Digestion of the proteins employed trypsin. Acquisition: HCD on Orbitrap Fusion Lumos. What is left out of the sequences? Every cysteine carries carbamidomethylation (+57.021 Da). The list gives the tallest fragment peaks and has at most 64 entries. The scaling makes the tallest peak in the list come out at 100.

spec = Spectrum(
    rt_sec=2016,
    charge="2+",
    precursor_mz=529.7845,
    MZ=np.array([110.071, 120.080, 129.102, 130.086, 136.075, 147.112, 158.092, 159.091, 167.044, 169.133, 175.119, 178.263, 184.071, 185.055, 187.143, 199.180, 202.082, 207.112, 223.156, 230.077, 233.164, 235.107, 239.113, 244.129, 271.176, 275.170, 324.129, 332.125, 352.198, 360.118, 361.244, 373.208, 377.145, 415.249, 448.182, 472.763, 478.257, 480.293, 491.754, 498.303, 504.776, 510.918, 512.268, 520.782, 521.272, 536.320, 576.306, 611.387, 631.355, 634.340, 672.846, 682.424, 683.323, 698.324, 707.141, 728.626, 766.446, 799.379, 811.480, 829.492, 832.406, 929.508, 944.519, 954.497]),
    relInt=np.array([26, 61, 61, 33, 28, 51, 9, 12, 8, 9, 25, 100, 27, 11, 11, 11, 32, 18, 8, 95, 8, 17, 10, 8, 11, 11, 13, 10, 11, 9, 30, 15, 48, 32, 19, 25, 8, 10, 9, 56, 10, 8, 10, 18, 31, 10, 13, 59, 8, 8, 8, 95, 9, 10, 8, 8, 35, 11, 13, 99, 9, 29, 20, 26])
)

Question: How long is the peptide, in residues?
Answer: It has 9 residues.

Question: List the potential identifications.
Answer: NDFAIHTLK - 99%

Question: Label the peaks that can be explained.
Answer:
110.071: Imm-H
120.080: Imm-F
129.102: y1-H2O
130.086: y1-NH3
147.112: y1
202.082: a2
230.077: b2
239.113: int(HT)
352.198: int(IHT)
360.118: b3-NH3
361.244: y3
377.145: b3
415.249: y7²⁺
448.182: b4
472.763: y8²⁺
480.293: y4-H2O
498.303: y4
520.782: p-H2O²⁺
521.272: p-NH3²⁺
611.387: y5
682.424: y6
698.324: b6
799.379: b7
811.480: y7-H2O
829.492: y7
944.519: y8